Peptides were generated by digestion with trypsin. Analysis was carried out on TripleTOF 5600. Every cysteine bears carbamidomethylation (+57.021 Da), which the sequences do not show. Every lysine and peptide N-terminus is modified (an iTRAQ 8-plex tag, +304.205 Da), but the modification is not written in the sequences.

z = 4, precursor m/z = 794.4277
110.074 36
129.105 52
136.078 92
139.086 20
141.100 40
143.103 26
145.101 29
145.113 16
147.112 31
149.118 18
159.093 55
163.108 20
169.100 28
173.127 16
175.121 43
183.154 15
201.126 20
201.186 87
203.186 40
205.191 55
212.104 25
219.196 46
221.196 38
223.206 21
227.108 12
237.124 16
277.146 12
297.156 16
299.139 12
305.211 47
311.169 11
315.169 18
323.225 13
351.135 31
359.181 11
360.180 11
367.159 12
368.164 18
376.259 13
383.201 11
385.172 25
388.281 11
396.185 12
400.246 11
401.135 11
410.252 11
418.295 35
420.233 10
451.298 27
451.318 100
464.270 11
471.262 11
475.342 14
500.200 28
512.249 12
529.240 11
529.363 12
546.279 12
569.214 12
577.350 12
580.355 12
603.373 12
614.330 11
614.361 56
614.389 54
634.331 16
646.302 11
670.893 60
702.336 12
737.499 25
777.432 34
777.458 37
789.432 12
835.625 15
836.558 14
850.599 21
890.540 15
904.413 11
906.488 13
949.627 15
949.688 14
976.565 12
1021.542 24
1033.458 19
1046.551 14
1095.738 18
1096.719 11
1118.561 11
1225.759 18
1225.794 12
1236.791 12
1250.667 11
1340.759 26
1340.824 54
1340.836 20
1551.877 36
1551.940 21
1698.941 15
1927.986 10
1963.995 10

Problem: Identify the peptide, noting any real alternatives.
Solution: KVLFEDPNFPATDDSLYYK (confident, 99%)

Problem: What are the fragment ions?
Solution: 451.318 (y1), 614.389 (y2), 777.432 (y3), 890.540 (y4), 737.499 (b1), 836.558 (b2), 475.342 (b3++), 1096.719 (b4), 1225.759 (b5), 1340.824 (b6), 670.893 (b6++), 1551.877 (b8), 1698.941 (b9), 646.302 (y8-NH3++), 136.078 (immonium Y), 305.211 (intact tag)

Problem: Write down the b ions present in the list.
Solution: b1, b2, b3, b4, b5, b6, b8 and b9.

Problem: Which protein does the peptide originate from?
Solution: Calpain 5 (CAPN5, A0ABI7Y9J1), residues 24 to 42.

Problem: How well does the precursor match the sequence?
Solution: The calculated m/z is 794.4336, so the error is -7.4 ppm.

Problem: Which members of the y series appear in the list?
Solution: y1, y2, y3 and y4.